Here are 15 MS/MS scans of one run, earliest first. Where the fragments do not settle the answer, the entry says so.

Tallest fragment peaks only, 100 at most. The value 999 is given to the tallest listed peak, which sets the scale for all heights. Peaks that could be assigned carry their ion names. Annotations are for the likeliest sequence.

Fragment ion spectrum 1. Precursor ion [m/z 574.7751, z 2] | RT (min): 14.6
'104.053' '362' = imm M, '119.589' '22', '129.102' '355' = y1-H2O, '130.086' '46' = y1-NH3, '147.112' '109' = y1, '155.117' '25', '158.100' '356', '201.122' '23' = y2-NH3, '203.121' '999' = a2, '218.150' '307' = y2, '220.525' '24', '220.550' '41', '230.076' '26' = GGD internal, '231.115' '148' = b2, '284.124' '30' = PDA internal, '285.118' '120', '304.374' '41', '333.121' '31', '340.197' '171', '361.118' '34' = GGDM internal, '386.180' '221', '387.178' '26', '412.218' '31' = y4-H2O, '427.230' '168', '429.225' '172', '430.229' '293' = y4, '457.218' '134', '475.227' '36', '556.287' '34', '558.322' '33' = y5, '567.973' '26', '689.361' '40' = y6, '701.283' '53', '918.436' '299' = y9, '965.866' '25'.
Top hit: MVGGDMKPDAK
Certainty: 95%
Lower-ranked matches: none found
Molecular formula: C47H81N13O16S2
Protein match: Uncharacterized protein (PCOR1329_LOCUS85755, A0ABN9YIH1)

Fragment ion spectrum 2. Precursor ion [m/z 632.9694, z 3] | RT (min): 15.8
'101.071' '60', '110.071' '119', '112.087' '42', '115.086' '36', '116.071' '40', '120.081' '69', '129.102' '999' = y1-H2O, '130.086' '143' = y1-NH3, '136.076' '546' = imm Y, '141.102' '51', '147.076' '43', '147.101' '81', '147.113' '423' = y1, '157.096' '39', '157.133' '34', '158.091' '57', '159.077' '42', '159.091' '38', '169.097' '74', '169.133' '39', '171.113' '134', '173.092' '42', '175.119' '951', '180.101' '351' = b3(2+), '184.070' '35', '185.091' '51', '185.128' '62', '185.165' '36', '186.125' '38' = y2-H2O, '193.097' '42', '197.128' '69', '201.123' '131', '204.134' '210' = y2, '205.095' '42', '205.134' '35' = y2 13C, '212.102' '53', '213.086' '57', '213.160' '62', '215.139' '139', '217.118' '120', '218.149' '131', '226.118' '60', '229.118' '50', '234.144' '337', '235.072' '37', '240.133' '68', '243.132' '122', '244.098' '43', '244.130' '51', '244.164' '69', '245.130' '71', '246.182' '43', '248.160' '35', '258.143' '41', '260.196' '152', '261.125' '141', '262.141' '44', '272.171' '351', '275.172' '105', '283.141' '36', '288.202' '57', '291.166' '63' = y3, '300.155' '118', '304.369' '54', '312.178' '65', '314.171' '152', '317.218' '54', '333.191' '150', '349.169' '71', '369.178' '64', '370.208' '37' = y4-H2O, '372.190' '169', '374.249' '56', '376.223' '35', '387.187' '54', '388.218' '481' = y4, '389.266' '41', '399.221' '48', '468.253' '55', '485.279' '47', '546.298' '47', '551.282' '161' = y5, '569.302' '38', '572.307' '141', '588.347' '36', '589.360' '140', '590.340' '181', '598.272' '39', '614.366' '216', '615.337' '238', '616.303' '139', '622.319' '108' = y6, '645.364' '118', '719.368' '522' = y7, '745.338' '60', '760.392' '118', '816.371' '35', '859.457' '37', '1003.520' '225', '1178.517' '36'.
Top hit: KTEKDPDGGSYPAYPSGK
Certainty: 90%
Lower-ranked matches: none found
Molecular formula: C83H125N21O30

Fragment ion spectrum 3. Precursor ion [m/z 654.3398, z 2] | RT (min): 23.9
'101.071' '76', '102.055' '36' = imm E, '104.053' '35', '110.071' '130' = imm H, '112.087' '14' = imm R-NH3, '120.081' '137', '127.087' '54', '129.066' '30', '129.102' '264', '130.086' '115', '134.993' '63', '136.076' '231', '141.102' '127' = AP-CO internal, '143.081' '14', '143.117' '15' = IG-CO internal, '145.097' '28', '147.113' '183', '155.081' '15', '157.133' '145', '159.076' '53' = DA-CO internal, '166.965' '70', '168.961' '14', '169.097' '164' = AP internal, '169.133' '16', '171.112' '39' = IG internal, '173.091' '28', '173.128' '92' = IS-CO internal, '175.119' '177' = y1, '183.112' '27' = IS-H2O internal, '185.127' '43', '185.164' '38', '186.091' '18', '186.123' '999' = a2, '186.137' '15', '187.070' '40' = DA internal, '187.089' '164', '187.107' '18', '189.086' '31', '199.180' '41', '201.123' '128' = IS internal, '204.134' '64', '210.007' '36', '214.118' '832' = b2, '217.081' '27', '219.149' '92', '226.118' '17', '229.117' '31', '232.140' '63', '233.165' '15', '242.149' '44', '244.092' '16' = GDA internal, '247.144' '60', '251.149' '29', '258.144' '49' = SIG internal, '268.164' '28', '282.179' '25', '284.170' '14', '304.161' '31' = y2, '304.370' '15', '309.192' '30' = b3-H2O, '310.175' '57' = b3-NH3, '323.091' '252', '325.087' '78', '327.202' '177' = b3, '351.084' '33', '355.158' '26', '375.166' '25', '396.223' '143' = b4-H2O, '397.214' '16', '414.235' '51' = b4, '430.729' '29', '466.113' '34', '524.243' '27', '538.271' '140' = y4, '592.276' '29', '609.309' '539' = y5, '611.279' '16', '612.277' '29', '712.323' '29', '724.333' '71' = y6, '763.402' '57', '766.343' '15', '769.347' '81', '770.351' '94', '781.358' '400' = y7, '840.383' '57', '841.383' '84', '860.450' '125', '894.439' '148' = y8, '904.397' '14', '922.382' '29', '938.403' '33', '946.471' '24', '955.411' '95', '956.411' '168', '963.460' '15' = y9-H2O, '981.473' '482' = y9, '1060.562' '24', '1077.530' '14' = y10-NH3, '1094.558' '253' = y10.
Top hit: NVISIGDAPHER
Certainty: 99%
Lower-ranked matches: none found
Molecular formula: C55H90N18O19
Protein match: Hexosyltransferase (PCOR1329_LOCUS71434, A0ABN9X1P6)

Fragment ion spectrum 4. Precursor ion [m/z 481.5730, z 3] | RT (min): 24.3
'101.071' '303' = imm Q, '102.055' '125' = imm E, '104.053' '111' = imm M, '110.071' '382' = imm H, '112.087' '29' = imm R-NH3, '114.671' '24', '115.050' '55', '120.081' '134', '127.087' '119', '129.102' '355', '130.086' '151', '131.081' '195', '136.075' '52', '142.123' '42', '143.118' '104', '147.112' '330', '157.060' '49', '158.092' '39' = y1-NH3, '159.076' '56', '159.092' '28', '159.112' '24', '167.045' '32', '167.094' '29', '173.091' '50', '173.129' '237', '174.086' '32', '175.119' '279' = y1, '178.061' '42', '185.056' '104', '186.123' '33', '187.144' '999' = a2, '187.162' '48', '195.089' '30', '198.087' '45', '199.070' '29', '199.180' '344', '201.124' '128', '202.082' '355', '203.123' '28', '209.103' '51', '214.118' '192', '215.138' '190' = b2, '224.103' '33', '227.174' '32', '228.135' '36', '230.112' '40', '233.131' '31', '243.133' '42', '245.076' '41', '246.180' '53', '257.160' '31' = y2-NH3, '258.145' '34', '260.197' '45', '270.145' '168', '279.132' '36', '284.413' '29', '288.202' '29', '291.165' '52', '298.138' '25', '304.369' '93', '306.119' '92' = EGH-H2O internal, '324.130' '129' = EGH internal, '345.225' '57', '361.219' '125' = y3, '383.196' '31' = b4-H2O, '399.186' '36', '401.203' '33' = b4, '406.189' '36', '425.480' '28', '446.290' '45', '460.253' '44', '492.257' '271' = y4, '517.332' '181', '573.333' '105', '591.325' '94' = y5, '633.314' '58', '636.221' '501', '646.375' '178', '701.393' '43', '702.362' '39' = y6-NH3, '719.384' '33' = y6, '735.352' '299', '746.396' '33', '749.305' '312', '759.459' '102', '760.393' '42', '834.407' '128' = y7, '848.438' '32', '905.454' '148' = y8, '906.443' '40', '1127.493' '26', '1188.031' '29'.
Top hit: TLEGHADQVMSVR
Certainty: 99%
Lower-ranked matches: none found
Molecular formula: C59H99N19O21S
Protein match: Guanine nucleotide-binding protein subunit beta-like protein (PCOR1329_LOCUS14867, A0ABN9QZ86)

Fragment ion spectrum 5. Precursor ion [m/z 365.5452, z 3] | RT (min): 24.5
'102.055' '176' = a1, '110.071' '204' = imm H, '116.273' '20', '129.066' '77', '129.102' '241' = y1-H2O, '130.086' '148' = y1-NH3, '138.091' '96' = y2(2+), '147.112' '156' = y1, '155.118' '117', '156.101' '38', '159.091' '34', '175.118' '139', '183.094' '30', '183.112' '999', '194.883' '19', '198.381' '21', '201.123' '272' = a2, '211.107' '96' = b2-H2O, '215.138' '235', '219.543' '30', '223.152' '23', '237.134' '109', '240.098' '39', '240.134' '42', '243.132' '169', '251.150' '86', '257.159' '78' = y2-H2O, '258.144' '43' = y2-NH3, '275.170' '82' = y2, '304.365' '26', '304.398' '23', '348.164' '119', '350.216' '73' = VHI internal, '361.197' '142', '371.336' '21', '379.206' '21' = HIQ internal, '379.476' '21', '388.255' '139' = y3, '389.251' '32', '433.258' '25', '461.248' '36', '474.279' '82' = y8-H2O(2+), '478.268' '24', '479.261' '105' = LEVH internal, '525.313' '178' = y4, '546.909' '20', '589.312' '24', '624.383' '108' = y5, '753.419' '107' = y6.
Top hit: EVLEVHIQK
Certainty: 98%
Lower-ranked matches: none found
Molecular formula: C49H83N13O15
Protein match: Chaperone DnaJ C-terminal domain-containing protein (PCOR1329_LOCUS61625, A0ABN9VZK7)

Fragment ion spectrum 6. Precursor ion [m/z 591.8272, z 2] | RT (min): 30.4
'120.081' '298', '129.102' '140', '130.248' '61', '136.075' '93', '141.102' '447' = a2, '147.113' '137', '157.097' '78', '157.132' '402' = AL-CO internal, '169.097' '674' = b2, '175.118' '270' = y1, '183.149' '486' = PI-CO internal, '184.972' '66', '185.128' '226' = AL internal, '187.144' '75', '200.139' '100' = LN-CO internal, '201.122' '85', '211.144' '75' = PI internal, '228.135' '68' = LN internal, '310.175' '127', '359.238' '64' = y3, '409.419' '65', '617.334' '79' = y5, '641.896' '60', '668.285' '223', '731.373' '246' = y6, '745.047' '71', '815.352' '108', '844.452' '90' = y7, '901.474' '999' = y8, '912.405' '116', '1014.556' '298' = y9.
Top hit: APIGLNEEALR
Certainty: 99%
Lower-ranked matches: none found
Molecular formula: C51H87N15O17
Protein match: Protein kinase domain-containing protein (PCOR1329_LOCUS32700, A0ABN9SUM2)

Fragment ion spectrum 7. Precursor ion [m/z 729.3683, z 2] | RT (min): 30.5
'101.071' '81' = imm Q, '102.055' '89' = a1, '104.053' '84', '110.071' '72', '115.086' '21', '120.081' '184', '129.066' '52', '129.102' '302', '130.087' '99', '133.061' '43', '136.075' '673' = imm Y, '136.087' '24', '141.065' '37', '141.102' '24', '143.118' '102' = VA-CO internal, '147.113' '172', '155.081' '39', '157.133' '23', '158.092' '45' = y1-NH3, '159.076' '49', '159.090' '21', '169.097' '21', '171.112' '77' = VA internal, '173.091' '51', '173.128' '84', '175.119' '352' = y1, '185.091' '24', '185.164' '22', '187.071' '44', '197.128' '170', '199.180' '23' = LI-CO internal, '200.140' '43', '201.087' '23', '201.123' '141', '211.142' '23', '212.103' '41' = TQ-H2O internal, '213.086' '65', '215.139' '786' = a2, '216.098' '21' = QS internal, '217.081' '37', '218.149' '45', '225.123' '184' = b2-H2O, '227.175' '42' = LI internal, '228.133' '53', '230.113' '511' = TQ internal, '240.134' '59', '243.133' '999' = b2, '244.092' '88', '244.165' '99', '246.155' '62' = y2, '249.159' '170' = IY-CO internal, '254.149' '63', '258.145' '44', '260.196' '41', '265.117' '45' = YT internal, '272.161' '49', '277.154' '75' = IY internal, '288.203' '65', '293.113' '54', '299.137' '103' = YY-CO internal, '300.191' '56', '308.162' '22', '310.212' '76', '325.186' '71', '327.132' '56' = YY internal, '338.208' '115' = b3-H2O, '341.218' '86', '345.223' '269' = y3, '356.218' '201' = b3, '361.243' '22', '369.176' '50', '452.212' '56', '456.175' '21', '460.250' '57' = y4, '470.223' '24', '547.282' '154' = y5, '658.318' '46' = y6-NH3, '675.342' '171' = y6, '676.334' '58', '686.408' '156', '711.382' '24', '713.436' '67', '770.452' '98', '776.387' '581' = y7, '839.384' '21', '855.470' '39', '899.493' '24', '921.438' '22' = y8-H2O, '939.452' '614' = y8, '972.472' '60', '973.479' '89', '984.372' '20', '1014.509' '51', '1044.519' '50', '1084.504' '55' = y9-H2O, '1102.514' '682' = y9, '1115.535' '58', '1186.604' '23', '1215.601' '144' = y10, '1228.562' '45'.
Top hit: ELIYYTQSDVAR
Certainty: 99%
Lower-ranked matches: none found
Molecular formula: C65H100N16O22
Protein match: Uncharacterized protein (PCOR1329_LOCUS22597, A0ABN9RPS4)

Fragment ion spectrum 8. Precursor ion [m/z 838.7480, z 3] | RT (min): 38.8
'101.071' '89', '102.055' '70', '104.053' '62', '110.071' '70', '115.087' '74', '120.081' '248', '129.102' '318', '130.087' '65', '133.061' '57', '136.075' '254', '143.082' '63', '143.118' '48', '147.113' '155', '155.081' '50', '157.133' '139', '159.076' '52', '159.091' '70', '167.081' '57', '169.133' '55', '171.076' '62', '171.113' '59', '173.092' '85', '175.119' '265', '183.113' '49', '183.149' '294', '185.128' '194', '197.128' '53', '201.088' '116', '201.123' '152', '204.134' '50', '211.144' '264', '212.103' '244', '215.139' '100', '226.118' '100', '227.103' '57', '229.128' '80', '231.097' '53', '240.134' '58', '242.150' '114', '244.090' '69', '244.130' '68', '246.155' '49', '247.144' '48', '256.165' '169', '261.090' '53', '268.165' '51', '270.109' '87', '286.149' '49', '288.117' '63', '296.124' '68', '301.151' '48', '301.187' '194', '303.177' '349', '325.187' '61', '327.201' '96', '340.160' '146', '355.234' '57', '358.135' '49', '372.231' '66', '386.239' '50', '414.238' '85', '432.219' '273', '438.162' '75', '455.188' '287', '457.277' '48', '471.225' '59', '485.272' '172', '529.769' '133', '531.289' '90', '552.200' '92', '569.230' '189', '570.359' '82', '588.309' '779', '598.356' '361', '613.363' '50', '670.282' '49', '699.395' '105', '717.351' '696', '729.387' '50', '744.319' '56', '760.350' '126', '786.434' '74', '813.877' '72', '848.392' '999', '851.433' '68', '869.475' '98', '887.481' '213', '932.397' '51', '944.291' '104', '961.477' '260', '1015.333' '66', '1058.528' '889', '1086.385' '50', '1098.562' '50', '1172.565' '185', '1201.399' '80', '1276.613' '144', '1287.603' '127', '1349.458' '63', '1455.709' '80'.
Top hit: no confident match

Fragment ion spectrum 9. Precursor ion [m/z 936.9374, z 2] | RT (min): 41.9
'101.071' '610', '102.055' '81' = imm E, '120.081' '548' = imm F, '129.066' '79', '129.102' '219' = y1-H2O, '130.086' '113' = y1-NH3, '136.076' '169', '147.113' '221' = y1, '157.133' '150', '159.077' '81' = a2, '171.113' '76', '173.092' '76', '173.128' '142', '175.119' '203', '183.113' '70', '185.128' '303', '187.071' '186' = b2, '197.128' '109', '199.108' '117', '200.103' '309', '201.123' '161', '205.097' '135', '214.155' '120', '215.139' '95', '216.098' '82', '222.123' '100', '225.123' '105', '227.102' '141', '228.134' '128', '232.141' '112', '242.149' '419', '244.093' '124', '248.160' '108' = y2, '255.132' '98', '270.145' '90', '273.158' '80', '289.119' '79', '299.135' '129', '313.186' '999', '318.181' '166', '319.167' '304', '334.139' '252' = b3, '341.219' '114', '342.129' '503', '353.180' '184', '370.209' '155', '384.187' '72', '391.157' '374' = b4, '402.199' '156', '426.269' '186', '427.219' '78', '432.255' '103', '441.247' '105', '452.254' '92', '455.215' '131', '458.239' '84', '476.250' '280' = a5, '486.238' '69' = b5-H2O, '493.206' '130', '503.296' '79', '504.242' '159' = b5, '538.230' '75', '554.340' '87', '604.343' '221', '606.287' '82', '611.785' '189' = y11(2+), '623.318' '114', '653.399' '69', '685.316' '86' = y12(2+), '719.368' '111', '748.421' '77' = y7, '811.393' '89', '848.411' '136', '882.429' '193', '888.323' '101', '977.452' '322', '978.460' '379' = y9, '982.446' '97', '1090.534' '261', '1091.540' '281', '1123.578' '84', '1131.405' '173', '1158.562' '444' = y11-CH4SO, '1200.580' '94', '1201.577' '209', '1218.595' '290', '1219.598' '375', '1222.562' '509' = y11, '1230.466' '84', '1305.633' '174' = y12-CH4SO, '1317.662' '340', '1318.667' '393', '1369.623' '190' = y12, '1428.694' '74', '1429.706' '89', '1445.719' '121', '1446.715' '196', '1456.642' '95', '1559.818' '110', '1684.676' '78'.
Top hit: GEFGIFPM[Oxidation]DDNTTLATK
Certainty: 98%
Lower-ranked matches: none found
Molecular formula: C82H125N19O29S
Protein match: Triosephosphate isomerase (PCOR1329_LOCUS8507, A0ABN9Q7H6)

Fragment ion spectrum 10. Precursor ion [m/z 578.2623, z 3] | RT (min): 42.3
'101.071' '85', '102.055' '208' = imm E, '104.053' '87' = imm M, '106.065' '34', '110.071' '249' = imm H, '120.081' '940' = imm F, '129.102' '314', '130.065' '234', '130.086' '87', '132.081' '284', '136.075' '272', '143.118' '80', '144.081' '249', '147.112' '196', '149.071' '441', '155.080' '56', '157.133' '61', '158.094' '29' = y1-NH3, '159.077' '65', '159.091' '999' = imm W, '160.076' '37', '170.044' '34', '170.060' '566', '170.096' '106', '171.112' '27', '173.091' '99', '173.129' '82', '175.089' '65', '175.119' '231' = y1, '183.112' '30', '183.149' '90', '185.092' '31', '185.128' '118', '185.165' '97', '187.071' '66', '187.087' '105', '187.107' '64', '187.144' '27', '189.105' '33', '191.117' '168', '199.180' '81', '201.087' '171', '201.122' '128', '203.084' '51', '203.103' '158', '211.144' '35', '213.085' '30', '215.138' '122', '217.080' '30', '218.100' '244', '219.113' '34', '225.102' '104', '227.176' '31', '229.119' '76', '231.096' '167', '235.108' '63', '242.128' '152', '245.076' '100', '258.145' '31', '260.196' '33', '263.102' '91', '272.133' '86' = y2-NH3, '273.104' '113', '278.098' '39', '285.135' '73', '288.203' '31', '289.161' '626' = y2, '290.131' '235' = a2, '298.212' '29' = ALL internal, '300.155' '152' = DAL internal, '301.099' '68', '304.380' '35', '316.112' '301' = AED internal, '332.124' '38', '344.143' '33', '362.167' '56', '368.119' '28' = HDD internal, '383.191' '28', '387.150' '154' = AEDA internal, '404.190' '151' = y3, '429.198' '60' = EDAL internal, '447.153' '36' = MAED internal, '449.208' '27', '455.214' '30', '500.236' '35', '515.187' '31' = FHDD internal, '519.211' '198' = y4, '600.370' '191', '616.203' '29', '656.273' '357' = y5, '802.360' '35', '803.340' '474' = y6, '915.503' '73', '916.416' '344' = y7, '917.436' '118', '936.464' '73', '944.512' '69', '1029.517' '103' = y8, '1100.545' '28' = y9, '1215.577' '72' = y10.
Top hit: WMAEDALLFHDDNR
Certainty: 99%
Lower-ranked matches: none found
Molecular formula: C76H109N21O24S
Protein match: EF-hand domain-containing protein (PCOR1329_LOCUS9322, A0ABN9Q6R2)

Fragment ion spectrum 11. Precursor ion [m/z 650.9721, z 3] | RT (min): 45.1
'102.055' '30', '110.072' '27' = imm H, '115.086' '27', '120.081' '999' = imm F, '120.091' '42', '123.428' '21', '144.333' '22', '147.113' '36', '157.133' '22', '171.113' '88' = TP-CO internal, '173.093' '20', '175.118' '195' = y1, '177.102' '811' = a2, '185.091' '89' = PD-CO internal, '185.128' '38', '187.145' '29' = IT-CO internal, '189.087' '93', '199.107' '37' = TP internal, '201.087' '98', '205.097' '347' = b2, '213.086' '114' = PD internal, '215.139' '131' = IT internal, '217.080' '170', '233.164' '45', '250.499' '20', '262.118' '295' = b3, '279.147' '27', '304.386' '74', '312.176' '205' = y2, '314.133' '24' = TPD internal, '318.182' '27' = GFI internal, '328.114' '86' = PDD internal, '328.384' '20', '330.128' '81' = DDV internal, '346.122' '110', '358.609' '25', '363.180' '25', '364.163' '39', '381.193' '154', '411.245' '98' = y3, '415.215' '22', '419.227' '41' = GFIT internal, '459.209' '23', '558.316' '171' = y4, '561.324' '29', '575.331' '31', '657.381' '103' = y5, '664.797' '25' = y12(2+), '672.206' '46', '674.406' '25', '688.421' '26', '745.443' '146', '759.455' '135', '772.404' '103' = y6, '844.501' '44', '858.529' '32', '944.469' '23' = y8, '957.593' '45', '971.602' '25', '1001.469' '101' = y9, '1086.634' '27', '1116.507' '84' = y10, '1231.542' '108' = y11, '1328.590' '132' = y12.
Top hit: GFGFITPDDGGDDVFVHR
Certainty: 99%
Lower-ranked matches: none found
Molecular formula: C88H123N23O28
Protein match: CSD domain-containing protein (PCOR1329_LOCUS19197, A0ABN9WJX9)

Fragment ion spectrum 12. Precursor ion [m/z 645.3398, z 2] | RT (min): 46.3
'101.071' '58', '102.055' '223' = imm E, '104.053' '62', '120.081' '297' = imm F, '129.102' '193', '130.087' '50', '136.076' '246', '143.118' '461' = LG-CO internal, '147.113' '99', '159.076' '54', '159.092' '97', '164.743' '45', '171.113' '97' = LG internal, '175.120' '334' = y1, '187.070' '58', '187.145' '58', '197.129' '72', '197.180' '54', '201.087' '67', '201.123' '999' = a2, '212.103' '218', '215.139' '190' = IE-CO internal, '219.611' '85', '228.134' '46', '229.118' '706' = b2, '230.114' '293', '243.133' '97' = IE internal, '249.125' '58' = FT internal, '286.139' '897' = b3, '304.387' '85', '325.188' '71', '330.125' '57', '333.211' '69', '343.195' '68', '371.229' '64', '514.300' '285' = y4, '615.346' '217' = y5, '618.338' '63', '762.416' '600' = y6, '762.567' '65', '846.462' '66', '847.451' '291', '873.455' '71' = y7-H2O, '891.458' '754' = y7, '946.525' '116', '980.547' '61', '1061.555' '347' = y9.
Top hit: DLGIEFTPLER
Certainty: 98%
Lower-ranked matches: none found
Molecular formula: C58H92N14O19
Protein match: Uncharacterized protein (PCOR1329_LOCUS84206, A0ABN9YB02)

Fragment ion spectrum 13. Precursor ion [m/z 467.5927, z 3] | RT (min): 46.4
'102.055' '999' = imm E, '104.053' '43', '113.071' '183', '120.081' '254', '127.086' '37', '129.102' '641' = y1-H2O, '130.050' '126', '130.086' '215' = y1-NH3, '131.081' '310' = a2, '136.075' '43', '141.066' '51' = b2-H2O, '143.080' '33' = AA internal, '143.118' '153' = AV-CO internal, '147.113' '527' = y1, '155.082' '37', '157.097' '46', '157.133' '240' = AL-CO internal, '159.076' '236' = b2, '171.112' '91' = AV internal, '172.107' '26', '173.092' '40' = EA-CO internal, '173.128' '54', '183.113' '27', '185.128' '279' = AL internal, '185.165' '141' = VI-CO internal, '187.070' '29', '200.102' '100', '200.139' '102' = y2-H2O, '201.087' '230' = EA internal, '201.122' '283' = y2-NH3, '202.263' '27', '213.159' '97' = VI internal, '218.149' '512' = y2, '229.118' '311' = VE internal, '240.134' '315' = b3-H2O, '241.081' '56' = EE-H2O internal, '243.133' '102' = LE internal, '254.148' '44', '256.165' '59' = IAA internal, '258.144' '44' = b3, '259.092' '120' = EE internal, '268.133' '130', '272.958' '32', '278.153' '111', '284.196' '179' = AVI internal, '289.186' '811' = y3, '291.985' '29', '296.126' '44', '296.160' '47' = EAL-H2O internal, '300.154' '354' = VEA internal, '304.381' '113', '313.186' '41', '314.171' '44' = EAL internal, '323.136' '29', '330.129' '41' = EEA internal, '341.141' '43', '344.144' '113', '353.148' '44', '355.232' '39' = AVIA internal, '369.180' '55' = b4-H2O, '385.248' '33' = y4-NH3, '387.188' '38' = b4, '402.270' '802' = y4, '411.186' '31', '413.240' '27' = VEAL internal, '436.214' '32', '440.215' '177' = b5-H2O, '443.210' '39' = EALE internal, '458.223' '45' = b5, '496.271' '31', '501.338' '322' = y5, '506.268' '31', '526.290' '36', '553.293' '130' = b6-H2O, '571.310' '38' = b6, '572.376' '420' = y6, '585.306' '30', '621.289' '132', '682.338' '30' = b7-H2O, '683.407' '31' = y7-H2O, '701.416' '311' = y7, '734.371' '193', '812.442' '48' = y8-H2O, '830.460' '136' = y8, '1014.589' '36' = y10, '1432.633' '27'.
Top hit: GTVEALEEAVIAAK
Certainty: 99%
Lower-ranked matches: none found
Molecular formula: C61H105N15O22

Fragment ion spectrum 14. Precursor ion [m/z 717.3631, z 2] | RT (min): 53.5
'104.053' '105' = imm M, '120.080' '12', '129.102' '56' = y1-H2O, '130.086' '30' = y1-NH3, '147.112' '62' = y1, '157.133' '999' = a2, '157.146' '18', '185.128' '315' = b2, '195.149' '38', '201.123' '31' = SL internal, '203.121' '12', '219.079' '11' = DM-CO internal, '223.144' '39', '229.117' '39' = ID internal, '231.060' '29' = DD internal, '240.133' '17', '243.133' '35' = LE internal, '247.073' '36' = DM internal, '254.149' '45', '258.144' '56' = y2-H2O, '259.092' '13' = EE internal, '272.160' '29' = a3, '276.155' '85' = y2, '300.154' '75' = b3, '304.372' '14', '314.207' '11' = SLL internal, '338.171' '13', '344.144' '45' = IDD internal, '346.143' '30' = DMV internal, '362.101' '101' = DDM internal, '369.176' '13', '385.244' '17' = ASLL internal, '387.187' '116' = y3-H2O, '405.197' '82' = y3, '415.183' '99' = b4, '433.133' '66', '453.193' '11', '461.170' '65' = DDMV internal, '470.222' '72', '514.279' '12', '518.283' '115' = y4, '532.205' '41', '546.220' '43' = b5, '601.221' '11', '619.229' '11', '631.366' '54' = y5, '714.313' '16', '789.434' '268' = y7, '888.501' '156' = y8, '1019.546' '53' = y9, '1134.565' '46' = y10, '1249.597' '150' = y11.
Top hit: AIDDMVASLLEEK
Certainty: 99%
Lower-ranked matches: none found
Molecular formula: C61H104N14O23S
Protein match: Cytochrome b5 heme-binding domain-containing protein (PCOR1329_LOCUS17516, A0ABN9R4H5)

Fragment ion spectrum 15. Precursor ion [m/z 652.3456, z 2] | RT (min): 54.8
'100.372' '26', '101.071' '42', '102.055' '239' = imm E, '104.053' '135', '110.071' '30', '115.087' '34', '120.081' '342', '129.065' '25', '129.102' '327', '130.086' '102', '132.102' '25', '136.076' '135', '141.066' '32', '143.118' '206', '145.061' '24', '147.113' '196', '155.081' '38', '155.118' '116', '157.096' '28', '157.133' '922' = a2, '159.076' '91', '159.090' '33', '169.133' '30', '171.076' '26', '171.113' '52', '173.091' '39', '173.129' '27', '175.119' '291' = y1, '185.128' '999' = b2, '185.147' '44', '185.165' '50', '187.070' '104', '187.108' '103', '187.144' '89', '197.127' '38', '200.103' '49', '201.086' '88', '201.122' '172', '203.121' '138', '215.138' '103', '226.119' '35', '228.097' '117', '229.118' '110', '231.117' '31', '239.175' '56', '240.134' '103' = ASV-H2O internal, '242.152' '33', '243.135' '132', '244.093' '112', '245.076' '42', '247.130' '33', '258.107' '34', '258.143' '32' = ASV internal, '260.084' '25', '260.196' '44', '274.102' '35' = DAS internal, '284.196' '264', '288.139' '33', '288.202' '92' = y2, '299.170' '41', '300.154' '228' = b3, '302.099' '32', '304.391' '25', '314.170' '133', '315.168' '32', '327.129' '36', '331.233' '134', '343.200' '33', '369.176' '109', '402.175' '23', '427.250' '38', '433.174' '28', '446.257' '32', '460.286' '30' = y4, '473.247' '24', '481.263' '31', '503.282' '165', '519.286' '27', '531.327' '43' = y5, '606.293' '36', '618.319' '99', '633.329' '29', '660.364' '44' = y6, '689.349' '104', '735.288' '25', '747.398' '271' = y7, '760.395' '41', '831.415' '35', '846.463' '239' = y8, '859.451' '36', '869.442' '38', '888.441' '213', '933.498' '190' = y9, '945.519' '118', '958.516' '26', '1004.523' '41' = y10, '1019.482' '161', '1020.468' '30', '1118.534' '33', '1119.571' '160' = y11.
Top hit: ALDASVSEATAIR
Certainty: 99%
Lower-ranked matches: none found
Molecular formula: C54H94N16O21

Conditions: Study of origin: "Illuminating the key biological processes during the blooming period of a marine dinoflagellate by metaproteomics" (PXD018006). Organism: Prorocentrum donghaiense. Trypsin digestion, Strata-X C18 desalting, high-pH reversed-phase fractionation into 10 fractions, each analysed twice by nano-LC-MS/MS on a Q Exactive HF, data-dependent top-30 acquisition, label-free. Cleavage enzyme: trypsin. Instrument: Q Exactive HF; fragmentation: HCD.